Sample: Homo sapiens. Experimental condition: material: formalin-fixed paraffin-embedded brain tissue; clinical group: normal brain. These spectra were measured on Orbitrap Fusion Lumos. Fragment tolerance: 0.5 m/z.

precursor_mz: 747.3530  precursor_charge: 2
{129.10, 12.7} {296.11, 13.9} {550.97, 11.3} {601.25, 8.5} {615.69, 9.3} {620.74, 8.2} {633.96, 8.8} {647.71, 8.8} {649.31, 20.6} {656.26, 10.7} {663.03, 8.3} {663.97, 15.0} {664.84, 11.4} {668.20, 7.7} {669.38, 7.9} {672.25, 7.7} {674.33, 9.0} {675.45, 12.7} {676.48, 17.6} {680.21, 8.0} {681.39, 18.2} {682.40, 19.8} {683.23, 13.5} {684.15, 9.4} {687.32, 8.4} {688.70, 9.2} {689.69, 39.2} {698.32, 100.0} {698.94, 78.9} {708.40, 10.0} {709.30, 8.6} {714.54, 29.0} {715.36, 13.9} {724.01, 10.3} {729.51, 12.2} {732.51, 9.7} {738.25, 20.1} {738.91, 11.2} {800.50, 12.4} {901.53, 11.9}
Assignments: none
Proposed peptide: no peptide assigned
Observed mass: 1492.691 Da